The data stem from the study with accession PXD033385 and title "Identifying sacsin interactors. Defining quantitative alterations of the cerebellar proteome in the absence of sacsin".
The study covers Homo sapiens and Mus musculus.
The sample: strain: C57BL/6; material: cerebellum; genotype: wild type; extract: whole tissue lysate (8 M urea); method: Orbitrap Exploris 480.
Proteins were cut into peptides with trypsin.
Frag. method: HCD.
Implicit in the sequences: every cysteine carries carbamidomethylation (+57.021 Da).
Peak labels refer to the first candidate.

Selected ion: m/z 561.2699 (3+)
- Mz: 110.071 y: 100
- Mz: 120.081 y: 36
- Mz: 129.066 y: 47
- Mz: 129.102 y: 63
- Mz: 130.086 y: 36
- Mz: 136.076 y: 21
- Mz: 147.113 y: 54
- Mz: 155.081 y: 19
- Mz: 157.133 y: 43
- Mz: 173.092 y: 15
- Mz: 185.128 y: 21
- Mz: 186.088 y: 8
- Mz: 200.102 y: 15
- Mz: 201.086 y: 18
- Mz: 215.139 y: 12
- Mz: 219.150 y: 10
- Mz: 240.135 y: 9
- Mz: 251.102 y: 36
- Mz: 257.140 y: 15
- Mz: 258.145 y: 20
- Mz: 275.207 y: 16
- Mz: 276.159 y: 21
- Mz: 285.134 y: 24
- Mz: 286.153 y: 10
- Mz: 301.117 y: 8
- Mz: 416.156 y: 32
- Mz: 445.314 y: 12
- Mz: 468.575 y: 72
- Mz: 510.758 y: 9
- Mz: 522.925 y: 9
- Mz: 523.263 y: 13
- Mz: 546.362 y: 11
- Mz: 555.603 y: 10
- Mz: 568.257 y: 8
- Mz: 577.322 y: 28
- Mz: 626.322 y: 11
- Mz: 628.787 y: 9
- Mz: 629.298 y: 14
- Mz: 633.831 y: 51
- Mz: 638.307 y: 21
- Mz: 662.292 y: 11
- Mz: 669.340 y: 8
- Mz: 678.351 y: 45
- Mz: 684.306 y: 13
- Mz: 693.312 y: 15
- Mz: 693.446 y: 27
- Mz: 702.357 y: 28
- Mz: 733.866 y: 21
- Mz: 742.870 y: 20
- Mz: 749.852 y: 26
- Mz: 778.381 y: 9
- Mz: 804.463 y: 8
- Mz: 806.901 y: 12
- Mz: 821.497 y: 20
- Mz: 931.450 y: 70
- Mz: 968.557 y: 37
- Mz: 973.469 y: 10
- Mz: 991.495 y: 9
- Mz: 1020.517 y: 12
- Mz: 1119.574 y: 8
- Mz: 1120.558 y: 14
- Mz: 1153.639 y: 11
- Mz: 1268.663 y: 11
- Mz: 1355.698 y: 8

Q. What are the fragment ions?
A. 110.071 -> immonium H, 468.575 -> y11^3, 129.102 -> y1-H2O, 147.113 -> y1, 633.831 -> y10^2, 130.086 -> y1-NH3, 251.102 -> a2, 120.081 -> immonium F, 416.156 -> b3, 702.357 -> y11^2, 276.159 -> y2, 638.307 -> b10^2, 136.076 -> immonium Y, 258.145 -> y2-H2O, 629.298 -> b10-H2O^2, 523.263 -> y12^3 iso1, 1020.517 -> y8, 662.292 -> b5, 555.603 -> precursor-NH3^3, 522.925 -> y12^3, 510.758 -> y8^2, 1119.574 -> y9

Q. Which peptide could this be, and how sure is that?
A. DYHFVISREQMEK
Est. probability: 99%
Probably co-isolated: AGAESDGQFQFTGIKK (3+, m/z 561.95): 129.066 -> b2, 200.102 -> b3, 275.207 -> y2, 445.314 -> y4, 546.362 -> y5, 968.557 -> y8, 1153.639 -> y10, 1268.663 -> y11, 1355.698 -> y12